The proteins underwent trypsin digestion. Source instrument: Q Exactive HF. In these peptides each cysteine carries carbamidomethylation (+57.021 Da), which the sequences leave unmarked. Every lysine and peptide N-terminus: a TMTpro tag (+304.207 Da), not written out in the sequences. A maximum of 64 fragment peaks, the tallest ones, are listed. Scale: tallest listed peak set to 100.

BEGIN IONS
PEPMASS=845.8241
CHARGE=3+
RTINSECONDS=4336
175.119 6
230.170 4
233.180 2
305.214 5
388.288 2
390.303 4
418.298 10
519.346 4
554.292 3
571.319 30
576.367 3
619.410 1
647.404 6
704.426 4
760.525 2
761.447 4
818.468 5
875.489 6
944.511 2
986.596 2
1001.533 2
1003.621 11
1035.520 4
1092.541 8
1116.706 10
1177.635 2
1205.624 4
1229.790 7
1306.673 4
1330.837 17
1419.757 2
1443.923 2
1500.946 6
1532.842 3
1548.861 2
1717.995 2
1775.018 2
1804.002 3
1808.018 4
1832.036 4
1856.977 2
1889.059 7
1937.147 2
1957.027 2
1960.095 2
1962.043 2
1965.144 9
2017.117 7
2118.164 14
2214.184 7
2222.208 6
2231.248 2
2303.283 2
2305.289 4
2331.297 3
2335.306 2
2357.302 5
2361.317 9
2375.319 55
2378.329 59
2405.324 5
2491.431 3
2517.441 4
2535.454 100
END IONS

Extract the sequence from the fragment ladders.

Converting the precursor at m/z 845.8241 (3+) to neutral mass gives 2534.450 Da.

y ladder (C-terminus first), start = water + proton (19.018):
y1 175.119: +156.101 = R
y 571.319: +396.200 = a gap of unknown composition
y 1003.621: +432.302 = K(+304.21)
y 1116.706: +113.085 = L/I
y 1229.790: +113.084 = L/I
y 1330.837: +101.047 = T
y 1443.923: +113.086 = L/I
y 1500.946: +57.023 = G
y 1717.995: +217.049 = possibly C(+57.02) + G
y 1775.018: +57.023 = G
y 1832.036: +57.018 = G
y 1889.059: +57.023 = G
y 1960.095: +71.036 = A
y 2017.117: +57.022 = G
y 2118.164: +101.047 = T
Gap from the last y ion to MH+: 417.29 = L/I with the terminal +304.21

Reading from the N-terminal end, the b series starts at a proton (1.007):
b1 418.298: +417.291 = L/I with the terminal +304.21
b2 519.346: +101.048 = T
b3 576.367: +57.021 = G
b4 647.404: +71.037 = A
b5 704.426: +57.022 = G
b6 761.447: +57.021 = G
b7 818.468: +57.021 = G
b8 875.489: +57.021 = G
b9 1035.520: +160.031 = C(+57.02)
b10 1092.541: +57.021 = G
b11 1205.624: +113.083 = L/I
b12 1306.673: +101.049 = T
b13 1419.757: +113.084 = L/I
b14 1532.842: +113.085 = L/I
b15 1965.144: +432.302 = K(+304.21)

From these steps alone: LTGAGGGGCGLTLLK[396.200]R. Mass does not tell L from I, so L stands for either.

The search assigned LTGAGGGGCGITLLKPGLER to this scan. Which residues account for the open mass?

Gap 396.200 -> PGLE (396.201)
Peptide mass: 2534.450 Da (calculated).

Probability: 99%
Fragment annotation: 175.119 (y1); 305.214 (tag ion); 390.303 (a1); 418.298 (b1); 519.346 (b2); 554.292 (y5-17); 571.319 (y5); 576.367 (b3); 619.410 (a4); 647.404 (b4); 704.426 (b5); 760.525 (int TLLK); 761.447 (b6); 818.468 (b7); 875.489 (b8); 986.596 (y6-17); 1003.621 (y6); 1035.520 (b9); 1092.541 (b10); 1116.706 (y7); 1177.635 (a11); 1205.624 (b11); 1229.790 (y8); 1306.673 (b12); 1330.837 (y9); 1419.757 (b13); 1443.923 (y10); 1500.946 (y11); 1532.842 (b14); 1717.995 (y13); 1775.018 (y14); 1832.036 (y15); 1889.059 (y16); 1937.147 (a15); 1960.095 (y17); 1965.144 (b15); 2017.117 (y18); 2118.164 (y19); 2535.454 (prec)